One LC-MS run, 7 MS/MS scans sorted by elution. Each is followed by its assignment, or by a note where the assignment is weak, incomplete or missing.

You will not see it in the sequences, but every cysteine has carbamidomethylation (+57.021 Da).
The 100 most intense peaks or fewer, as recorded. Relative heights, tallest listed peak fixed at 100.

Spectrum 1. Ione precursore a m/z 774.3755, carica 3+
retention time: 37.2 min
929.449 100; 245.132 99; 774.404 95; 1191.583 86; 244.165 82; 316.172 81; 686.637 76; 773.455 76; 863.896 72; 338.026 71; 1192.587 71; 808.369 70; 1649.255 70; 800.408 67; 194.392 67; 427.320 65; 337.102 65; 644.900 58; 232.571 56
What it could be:
1) LMAFPQAVQDCDEATKRDPK via the M+1 peak - about even
Measured neutral mass: 2320.105 Da (M+1 peak)
Fragment matches:
244.165 → y2
245.132 → b2
316.172 → b3
808.369 → y14-NH3 2+
929.449 → y16 2+

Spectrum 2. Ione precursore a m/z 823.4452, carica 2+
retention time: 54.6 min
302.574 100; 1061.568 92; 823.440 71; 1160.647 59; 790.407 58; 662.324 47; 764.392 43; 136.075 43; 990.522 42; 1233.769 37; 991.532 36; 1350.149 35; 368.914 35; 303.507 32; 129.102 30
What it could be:
1) QAADVVASLKGDIAMR via the M+1 peak - highly likely
Elemental formula: C69H121N21O23S
Explained intensity: 36%
Measured neutral mass: 1644.876 Da (M+1 peak)
Order not fixed by the main ion series: Q1-V5, S8-K10, G11-R16
Fragment matches:
662.324 → y6
990.522 → y9
991.532 → y9 isotope
1061.568 → y10
1160.647 → y11

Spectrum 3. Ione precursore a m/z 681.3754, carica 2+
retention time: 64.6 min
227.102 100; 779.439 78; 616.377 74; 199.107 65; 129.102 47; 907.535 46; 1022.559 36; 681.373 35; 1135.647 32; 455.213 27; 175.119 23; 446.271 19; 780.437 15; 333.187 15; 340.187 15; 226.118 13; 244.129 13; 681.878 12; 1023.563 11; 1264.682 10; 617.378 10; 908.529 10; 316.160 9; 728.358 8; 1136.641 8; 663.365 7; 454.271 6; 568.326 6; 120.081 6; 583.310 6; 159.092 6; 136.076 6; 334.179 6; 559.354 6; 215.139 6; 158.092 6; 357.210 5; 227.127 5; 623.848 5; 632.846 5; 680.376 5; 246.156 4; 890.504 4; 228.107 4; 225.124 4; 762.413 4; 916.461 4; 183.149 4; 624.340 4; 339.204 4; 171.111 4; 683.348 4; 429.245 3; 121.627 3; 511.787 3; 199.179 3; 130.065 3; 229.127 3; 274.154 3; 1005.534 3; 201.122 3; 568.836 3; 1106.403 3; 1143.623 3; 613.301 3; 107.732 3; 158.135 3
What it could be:
1) PELDKYGIISAR - almost certain
Elemental formula: C61H100N16O19
Explained intensity: 83%
Measured neutral mass: 1360.736 Da
Order not fixed by the main ion series: none
Fragment matches:
136.076 → imm Y
158.092 → y1-NH3
171.111 → GI internal
175.119 → y1
199.107 → a2
201.122 → IS internal
227.102 → b2
228.107 → b2 isotope
229.127 → y2-NH3
244.129 → DK internal
246.156 → y2
316.160 → y3-NH3
333.187 → y3
340.187 → b3
357.210 → LDK internal
429.245 → y4-NH3
446.271 → y4
454.271 → y8 2+
455.213 → b4
511.787 → y9 2+
559.354 → y5
568.326 → y10 2+
583.310 → b5
616.377 → y6
617.378 → y6 isotope
623.848 → y11-H2O 2+
624.340 → y11-NH3 2+
632.846 → y11 2+
681.373 → precursor 2+
681.878 → precursor 2+ isotope
728.358 → b6-H2O
762.413 → y7-NH3
779.439 → y7
780.437 → y7 isotope
890.504 → y8-NH3
907.535 → y8
1005.534 → y9-NH3
1022.559 → y9
1023.563 → y9 isotope
1135.647 → y10
1136.641 → y10 isotope
1264.682 → y11

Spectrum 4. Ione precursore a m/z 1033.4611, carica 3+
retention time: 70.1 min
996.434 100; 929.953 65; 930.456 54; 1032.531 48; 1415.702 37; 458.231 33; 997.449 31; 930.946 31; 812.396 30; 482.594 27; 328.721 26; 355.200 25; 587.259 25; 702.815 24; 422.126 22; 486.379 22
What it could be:
1) CNM(+15.99)CNLTNDVPQAFDWDTALQKPADR via the M+2 peak - about even
Measured neutral mass: 3097.361 Da (M+2 peak)
Fragment matches:
458.231 → y4
929.953 → y16 2+
930.456 → y16 2+ isotope
1415.702 → y12

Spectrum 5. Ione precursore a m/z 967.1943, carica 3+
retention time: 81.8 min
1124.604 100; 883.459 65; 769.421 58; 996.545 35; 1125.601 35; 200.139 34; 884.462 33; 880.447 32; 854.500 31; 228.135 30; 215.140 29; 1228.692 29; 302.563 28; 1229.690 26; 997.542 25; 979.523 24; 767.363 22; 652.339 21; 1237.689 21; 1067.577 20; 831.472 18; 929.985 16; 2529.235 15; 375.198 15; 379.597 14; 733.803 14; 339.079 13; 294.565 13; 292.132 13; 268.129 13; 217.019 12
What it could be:
1) NIFPEKTTILAPSTFIGAINPSELAPR via the M+2 peak - highly likely
Elemental formula: C133H213N33O39
Explained intensity: 68%
Measured neutral mass: 2898.561 Da (M+2 peak)
Order not fixed by the main ion series: N1-I2, P4-A11, P12-F15, P21-R27
Fragment matches:
200.139 → a2
215.140 → TI internal
228.135 → b2
375.198 → b3
769.421 → y7
883.459 → y8
884.462 → y8 isotope
979.523 → y9-NH3
996.545 → y9
997.542 → y9 isotope
1067.577 → y10
1124.604 → y11
1125.601 → y11 isotope
1228.692 → b11
1229.690 → b11 isotope
1237.689 → y12

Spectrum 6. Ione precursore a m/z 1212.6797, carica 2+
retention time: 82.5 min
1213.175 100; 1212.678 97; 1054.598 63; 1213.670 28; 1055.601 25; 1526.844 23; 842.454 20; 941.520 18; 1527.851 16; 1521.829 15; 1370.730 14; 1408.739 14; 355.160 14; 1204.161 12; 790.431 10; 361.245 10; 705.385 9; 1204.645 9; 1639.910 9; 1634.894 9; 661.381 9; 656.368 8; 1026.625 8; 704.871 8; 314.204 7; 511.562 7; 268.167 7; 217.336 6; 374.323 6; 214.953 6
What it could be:
1) RVVTWAD(+14.02)VLPQEIIENSVTIK - less likely
2) R(+14.02)VVTWADVLPQEIIENSVTIK - less likely
The doubt is over which residue is modified.
Measured neutral mass: 2423.345 Da
Fragment matches for the first candidate:
314.204 → VTI internal
355.160 → PQE internal
361.245 → y3
661.381 → y6
704.871 → b12 2+
790.431 → y7
842.454 → b7
941.520 → b8
1054.598 → b9
1055.601 → b9 isotope
1204.161 → precursor-NH3 2+
1370.730 → y12
1408.739 → b12
1521.829 → b13
1634.894 → b14

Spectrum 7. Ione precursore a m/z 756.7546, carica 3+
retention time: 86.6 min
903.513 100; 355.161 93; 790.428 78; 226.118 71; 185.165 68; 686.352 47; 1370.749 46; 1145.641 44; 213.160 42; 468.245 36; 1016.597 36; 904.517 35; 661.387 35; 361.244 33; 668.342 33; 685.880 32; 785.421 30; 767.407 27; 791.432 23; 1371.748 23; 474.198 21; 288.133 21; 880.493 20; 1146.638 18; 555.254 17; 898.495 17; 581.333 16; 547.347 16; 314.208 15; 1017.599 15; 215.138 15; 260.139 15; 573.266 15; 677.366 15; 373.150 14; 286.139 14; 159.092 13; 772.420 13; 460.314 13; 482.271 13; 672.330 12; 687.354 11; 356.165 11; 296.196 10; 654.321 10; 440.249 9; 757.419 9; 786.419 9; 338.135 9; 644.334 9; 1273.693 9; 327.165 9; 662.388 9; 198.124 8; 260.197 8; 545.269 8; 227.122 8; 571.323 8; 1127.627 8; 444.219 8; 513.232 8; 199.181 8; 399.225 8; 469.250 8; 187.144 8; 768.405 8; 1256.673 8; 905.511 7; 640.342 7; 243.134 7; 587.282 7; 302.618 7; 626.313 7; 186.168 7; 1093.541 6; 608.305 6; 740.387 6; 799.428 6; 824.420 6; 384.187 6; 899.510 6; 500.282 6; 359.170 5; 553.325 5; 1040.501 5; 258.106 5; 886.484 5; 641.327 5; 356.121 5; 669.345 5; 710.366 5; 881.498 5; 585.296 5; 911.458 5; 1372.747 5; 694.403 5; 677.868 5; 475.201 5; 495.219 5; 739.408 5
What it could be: no confident match
Measured neutral mass: 2267.242 Da

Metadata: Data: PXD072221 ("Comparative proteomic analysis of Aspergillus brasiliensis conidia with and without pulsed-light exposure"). Sample from Aspergillus brasiliensis CBS 101740. Shotgun proteomics compared Aspergillus brasiliensis conidia exposed to a high-fluence pulsed-light treatment (xenon lamp) with untreated conidia, to assess molecular alterations such as oxidative damage. Four biological replicates per condition, label-free. Conditions of this sample: strain: CBS 101740; material: conidia; treatment: pulsed light; dose: 1.24 J/cm2. Protease: trypsin. What were the spectra measured on? Q Exactive HF.